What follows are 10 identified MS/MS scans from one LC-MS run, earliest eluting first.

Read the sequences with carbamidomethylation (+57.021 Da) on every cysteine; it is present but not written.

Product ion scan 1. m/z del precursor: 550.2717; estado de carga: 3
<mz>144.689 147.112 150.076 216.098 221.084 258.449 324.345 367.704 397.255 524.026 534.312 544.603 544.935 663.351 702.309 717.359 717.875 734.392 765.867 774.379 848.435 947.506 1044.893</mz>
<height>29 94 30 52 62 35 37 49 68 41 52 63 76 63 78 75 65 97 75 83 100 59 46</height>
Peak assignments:
- y1 +K, 147.112
- y3 +HI, 397.255
- y4 +H, 534.312
- y5 +E, 663.351
- y6 +A, 734.392
- y6^2, 367.704
- y7 +N, 848.435
- y8 +V, 947.506
- y12^2, 717.359
- y13^2 +N, 774.379
- b2 +TN, 216.098
- b6, 702.309
- y13-NH3^2, 765.867
- parent-NH3^3, 544.603
- parent-NH3^3 13C, 544.935
Sequence: TNNDKEVNAEHHIK (almost certain, 99%)

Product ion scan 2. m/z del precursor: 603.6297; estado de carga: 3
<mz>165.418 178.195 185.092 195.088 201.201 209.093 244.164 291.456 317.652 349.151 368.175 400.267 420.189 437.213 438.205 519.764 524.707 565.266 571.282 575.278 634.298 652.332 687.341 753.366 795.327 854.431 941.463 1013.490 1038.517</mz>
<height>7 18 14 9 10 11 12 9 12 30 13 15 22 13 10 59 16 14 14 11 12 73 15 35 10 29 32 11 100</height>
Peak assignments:
- y2 +PK, 244.164
- y6, 652.332
- y8 +TT, 854.431
- y9 +S, 941.463
- y10 +P, 1038.517
- y10^2, 519.764
- b2-NH3, 209.093
- b5-H2O, 437.213
- b6-H2O, 565.266
- internal-PS, 185.092
Sequence: QPASAQSTPSTTPHSSPK (highly likely, 90%)

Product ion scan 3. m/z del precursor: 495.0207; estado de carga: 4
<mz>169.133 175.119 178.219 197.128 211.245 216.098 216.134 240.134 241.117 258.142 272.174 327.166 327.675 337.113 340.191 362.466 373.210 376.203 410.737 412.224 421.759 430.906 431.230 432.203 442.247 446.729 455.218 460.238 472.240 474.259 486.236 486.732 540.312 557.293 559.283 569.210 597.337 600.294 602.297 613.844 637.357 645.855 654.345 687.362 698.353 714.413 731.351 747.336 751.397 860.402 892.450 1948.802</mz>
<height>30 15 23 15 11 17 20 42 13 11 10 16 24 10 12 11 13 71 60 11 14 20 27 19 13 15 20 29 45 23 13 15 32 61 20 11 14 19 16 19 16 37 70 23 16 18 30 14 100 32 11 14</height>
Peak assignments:
- y4, 460.238
- y5 +P, 557.293
- y6 +P, 654.345
- y6^2, 327.675
- y7 +P, 751.397
- y7^2, 376.203
- y11^2, 597.337
- y12^2 +P, 645.855
- y12^3, 430.906
- b2 +KE, 258.142
- b4 +VD, 472.240
- b6 +SK, 687.362
- b8^2 +PV, 442.247
- b11^2 +SQK, 613.844
- b13^3 +PP, 474.259
- b2-H2O, 240.134
- b2-NH3, 241.117
- b3-NH3, 340.191
- b4-NH3, 455.218
- internal-PV-CO, 169.133
- internal-PV, 197.128
- internal-SQ, 216.098
- internal-SK, 216.134
- internal-PVSQK, 540.312
Sequence: KEVDSKPVSQKPPPPSEK (almost certain, 99%)

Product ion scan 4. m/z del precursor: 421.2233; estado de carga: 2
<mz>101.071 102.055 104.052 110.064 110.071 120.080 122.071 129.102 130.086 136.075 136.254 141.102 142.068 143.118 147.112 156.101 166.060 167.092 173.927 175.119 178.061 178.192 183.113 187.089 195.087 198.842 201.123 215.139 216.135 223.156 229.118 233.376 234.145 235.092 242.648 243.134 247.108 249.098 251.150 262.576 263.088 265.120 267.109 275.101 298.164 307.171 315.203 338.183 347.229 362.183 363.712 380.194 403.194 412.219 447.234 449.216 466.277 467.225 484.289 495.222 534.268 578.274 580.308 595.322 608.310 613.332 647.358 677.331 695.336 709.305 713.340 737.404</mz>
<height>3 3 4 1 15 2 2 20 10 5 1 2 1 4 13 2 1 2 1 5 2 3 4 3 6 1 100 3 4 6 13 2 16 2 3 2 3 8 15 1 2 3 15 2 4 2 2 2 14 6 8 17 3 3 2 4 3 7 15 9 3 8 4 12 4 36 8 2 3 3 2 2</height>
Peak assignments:
- y1 +K, 147.112
- y2 +S, 234.145
- y3 +L, 347.229
- y4 +H, 484.289
- y4^2, 242.648
- y5 +E, 613.332
- y5^2, 307.171
- y6^2 +L, 363.712
- b2 +DL, 229.118
- b4 +EH, 495.222
- b5 +L, 608.310
- b6 +S, 695.336
- y1-H2O, 129.102
- y1-NH3, 130.086
- y2-H2O, 216.135
- y4-H2O, 466.277
- y5-H2O, 595.322
- y5-H2O^2, 298.164
- b6-H2O, 677.331
- a2, 201.123
- a4, 467.225
- a5, 580.308
- parent-H2O^2, 412.219
- internal-LE-CO, 215.139
- internal-HL-CO, 223.156
- internal-LE, 243.134
- internal-EH-H2O, 249.098
- internal-HL, 251.150
- internal-EH, 267.109
- internal-HLS, 338.183
- internal-LEH-H2O, 362.183
- internal-LEH, 380.194
- immonium E, 102.055
- immonium H, 110.071
Sequence: DLEHLSK (almost certain, 99%)

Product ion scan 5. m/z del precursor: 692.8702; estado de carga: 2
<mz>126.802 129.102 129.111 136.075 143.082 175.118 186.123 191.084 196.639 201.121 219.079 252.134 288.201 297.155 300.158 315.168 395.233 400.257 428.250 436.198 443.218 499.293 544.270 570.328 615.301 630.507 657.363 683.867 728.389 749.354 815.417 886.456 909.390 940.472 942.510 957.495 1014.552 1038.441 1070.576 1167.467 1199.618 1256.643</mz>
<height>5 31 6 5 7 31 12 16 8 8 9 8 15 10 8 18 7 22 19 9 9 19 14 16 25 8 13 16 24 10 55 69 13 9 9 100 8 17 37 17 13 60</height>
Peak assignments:
- y1 +R, 175.118
- y3 +HM, 443.218
- y4 +T, 544.270
- y5 +A, 615.301
- y6 +I, 728.389
- y7 +S, 815.417
- y8 +A, 886.456
- y9 +A, 957.495
- y10 +I, 1070.576
- y11 +E, 1199.618
- y12 +G, 1256.643
- b2 +KG, 186.123
- b3 +E, 315.168
- b4 +I, 428.250
- b5 +A, 499.293
- b6 +A, 570.328
- b7 +S, 657.363
- b10 +IAT, 942.510
- y9-NH3, 940.472
- b3-H2O, 297.155
- a4, 400.257
- parent-H2O^2, 683.867
- internal-AA, 143.082
- internal-GEI, 300.158
Sequence: KGEIAASIATHMR (highly likely, 90%)

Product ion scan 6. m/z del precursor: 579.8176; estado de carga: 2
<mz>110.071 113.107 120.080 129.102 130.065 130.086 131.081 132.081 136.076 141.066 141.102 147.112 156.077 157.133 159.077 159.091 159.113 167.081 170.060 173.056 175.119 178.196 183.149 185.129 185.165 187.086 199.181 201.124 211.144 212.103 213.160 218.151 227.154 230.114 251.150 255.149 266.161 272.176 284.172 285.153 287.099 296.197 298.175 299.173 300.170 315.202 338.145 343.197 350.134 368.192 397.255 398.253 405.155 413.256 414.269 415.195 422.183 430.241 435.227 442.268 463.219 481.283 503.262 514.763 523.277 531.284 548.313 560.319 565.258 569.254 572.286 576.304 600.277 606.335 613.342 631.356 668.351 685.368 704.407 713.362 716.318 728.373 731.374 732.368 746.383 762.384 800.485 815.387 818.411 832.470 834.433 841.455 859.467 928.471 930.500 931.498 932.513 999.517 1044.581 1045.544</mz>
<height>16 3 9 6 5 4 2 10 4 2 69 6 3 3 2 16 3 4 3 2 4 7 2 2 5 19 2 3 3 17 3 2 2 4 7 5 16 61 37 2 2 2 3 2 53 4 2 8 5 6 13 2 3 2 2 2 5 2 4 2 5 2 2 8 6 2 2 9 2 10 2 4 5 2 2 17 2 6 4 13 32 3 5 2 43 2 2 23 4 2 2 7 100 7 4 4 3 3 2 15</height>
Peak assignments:
- y1 +K, 147.112
- y2 +H, 284.172
- y3 +L, 397.255
- y4 +Y, 560.319
- y5 +A, 631.356
- y6 +D, 746.383
- y7 +L, 859.467
- y7^2, 430.241
- y8 +W, 1045.544
- y8^2, 523.277
- b2 +LW, 300.170
- b3 +L, 413.256
- b6 +DAY, 762.384
- y1-H2O, 129.102
- y1-NH3, 130.086
- y2-H2O, 266.161
- y6-H2O, 728.373
- y7-H2O, 841.455
- y8-NH3^2, 514.763
- a2, 272.176
- internal-LH, 251.150
- internal-DAY, 350.134
- internal-WLD, 415.195
- internal-LDAY, 463.219
- immonium H, 110.071
- immonium Y, 136.076
- immonium W, 159.091
Sequence: LWLDAYLHK (almost certain, 99%)

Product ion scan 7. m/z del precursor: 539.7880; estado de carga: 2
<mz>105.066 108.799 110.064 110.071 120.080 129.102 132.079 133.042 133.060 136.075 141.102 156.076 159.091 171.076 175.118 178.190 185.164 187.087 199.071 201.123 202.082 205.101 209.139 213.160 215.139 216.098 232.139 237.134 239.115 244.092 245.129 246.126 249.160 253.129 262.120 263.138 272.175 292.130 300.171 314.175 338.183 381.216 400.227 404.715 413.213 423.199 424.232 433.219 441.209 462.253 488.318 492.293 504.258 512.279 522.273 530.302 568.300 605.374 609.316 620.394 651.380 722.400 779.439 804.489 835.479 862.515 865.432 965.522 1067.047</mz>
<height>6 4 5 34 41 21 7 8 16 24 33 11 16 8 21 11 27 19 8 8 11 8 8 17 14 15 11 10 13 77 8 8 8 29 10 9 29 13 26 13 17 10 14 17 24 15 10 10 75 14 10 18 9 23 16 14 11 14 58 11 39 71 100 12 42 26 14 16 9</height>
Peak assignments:
- y1 +R, 175.118
- y2 +G, 232.139
- y4 +MV, 462.253
- y5 +F, 609.316
- y6 +I, 722.400
- y7 +I, 835.479
- b2 +DQ, 244.092
- a2, 216.098
- immonium F, 120.080
Sequence: DQIIFMVGR (almost certain, 99%)

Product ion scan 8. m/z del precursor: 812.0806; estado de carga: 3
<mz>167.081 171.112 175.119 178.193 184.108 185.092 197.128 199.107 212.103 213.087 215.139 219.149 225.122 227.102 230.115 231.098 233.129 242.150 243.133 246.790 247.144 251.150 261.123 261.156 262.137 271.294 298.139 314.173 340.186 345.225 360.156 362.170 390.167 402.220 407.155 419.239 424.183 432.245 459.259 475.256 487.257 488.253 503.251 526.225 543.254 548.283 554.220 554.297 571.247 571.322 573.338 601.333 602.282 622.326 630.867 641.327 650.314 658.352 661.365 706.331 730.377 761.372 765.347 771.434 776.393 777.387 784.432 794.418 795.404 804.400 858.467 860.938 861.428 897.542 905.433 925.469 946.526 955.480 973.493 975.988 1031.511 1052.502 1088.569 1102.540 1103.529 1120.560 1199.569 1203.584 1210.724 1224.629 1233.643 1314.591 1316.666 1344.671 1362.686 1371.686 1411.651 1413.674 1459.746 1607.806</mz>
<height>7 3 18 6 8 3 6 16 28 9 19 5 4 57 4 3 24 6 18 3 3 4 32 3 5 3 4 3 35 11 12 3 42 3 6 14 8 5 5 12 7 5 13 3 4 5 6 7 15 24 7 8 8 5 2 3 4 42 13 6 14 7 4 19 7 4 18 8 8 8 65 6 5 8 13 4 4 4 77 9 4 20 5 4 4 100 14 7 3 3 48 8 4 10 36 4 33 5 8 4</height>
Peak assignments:
- y2 +DK, 262.137
- y4 +AV, 432.245
- y7 +DVD, 761.372
- y10 +AQK, 1088.569
- y11 +D, 1203.584
- y12 +L, 1316.666
- y15 +SGF, 1607.806
- y15^2, 804.400
- y16^2 +L, 860.938
- y17^2 +E, 925.469
- y18^2 +T, 975.988
- b2 +EL, 243.133
- y12-NH3^2, 650.314
- y15-H2O^2, 795.404
- y19-NH3^2, 1031.511
- b2-H2O, 225.122
- a2, 215.139
Sequence: ELLQTELSGFLDAQKDVDAVDK (highly likely, 90%)

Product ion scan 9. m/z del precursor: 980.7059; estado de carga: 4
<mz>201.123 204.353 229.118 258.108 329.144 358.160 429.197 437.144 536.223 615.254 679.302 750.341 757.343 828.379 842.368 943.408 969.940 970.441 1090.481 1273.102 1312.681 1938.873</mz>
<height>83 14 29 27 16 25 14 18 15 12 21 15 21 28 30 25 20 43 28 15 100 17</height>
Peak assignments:
- y6, 679.302
- y7 +Y, 842.368
- y8 +T, 943.408
- y9 +F, 1090.481
- y16, 1938.873
- y16^2, 969.940
- b2 +DL, 229.118
- b3 +E, 358.160
- b4 +A, 429.197
- b6 +AD, 615.254
- b8 +AA, 757.343
- b9 +A, 828.379
- a2, 201.123
- internal-AAD, 258.108
- internal-AADA, 329.144
- y16^2 13C, 970.441
Sequence: DLEAADAAALQAGNGEEEILPHCNLQVFTYTCDVGK (highly likely, 90%)

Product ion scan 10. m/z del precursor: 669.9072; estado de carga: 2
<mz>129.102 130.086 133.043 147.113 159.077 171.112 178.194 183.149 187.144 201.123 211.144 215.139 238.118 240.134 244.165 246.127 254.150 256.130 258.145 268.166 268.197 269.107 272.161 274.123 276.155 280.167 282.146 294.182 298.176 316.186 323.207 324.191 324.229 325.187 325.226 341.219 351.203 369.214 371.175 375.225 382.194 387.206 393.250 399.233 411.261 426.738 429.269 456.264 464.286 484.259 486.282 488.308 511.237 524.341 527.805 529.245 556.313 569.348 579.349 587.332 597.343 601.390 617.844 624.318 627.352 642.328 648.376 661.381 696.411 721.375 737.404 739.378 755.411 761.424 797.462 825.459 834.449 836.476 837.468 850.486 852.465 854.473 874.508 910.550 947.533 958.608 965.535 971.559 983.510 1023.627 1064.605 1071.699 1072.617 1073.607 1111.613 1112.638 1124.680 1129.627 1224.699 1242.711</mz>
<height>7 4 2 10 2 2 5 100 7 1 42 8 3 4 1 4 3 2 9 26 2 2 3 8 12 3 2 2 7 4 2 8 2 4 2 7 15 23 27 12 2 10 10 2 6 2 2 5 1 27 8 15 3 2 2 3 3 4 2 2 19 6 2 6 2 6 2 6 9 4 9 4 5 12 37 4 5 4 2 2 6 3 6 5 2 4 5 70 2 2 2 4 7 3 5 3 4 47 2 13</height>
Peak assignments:
- y5, 587.332
- y7 +PL, 797.462
- y7^2, 399.233
- y8 +L, 910.550
- y9 +L, 1023.627
- y10 +T, 1124.680
- b2 +TL, 215.139
- b3 +T, 316.186
- b4 +L, 429.269
- b3-H2O, 298.176
- b4-H2O, 411.261
- b5-H2O, 524.341
- a2, 187.144
Sequence: TLTLLPLLANNR (highly likely, 90%)

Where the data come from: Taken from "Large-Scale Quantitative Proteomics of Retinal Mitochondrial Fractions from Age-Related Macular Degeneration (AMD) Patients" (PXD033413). The biological material was derived from Homo sapiens. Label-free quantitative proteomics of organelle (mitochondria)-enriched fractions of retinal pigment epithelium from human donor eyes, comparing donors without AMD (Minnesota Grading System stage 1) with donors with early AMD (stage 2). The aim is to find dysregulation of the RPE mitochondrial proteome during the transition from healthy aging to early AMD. Sample details: material: retinal pigment epithelium, organelle-enriched fraction; clinical group: no AMD (Minnesota Grading System stage 1). The digesting enzyme was trypsin. Run on Orbitrap Fusion Lumos.